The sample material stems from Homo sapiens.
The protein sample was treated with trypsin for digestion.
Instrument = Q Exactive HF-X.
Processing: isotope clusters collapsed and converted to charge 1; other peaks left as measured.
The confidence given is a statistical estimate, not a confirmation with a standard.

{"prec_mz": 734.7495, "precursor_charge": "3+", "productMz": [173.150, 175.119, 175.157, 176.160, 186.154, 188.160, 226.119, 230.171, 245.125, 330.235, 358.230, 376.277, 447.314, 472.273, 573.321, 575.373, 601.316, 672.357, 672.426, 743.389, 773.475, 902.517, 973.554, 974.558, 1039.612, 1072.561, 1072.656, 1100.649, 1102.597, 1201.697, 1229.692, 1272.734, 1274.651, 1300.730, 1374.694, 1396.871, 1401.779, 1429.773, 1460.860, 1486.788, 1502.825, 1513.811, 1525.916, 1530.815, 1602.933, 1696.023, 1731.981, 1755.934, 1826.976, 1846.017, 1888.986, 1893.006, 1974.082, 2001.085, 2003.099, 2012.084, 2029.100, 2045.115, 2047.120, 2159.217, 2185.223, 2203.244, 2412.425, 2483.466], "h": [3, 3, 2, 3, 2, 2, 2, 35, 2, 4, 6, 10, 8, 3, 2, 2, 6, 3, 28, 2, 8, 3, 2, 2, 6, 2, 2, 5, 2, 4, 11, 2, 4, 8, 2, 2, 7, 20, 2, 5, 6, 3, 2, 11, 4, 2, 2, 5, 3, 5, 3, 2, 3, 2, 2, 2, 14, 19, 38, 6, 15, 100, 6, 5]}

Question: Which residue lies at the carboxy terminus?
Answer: K (lysine).

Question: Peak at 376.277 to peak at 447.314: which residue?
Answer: The two peaks differ by 71.037; this matches alanine (A), residue mass 71.037.

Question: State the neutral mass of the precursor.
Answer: In daltons, 2201.227, from (m/z − 1.00728) × 3.

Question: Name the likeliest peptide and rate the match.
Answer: [TMT6plex]-QNEAAK[TMT6plex]EAETPQAK[TMT6plex]
Estimated probability: 99%

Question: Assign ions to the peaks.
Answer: 376.28 = y1 | 447.31 = y2 | 575.37 = y3 | 672.43 = y4 | 773.48 = y5 | 902.52 = y6 | 973.55 = y7 | 1102.60 = y8 | 358.23 = b1 | 472.27 = b2 | 601.32 = b3 | 672.36 = b4 | 743.39 = b5 | 1100.65 = b6 | 1229.69 = b7 | 1300.73 = b8 | 1429.77 = b9 | 1530.82 = b10 | 1755.93 = b12 | 1826.98 = b13 | 330.24 = a1 | 573.32 = a3 | 1072.66 = a6 | 1201.70 = a7 | 1272.73 = a8 | 1401.78 = a9 | 1502.83 = a10 | 230.17 = cleaved tag | 974.56 = y7 iso1

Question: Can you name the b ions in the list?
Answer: b1, b2, b3, b4, b5, b6, b7, b8, b9, b10, b12 and b13.

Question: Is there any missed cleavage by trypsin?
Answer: Yes; the enzyme missed 1, after K6.